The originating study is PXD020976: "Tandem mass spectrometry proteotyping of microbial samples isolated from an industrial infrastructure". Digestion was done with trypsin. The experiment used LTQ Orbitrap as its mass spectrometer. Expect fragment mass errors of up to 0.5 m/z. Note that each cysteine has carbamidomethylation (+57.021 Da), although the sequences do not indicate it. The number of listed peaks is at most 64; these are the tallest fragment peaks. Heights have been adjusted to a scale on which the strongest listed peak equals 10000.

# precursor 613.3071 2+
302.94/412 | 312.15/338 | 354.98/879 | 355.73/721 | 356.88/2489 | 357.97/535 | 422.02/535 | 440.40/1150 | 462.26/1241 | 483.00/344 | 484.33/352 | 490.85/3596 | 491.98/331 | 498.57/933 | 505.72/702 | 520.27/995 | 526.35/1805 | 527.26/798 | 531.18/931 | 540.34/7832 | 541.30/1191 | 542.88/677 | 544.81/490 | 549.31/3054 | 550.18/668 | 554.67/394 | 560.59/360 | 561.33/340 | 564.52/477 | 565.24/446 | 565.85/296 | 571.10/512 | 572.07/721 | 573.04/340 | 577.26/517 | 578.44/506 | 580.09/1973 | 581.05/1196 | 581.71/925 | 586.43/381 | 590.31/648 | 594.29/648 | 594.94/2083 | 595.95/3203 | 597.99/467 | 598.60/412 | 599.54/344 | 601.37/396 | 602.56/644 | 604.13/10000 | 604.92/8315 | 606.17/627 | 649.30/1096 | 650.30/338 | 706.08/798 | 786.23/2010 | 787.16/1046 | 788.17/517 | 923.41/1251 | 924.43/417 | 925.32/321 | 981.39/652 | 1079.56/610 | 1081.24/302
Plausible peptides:
#1 SRFEEHHGVK - 0.99
PTMs: none
Formula: C53H80N18O16
Theoretical neutral mass: 1224.6000 Da
Error: -0.3 ppm
Intensity explained: 40%
Cleavages seen: 6 of 9
Precursor neutral mass: 1224.600 Da
Order taken from the database: S1-E4
Fragment ions: 440.40 y4; 462.26 b7++; 490.85 b8++; 520.27 b4; 540.34 b9++; 577.26 y5; 604.13 parent-H2O++; 649.30 b5; 650.30 b5 isotope; 786.23 b6; 787.16 b6 isotope; 923.41 b7; 924.43 b7 isotope; 1079.56 b9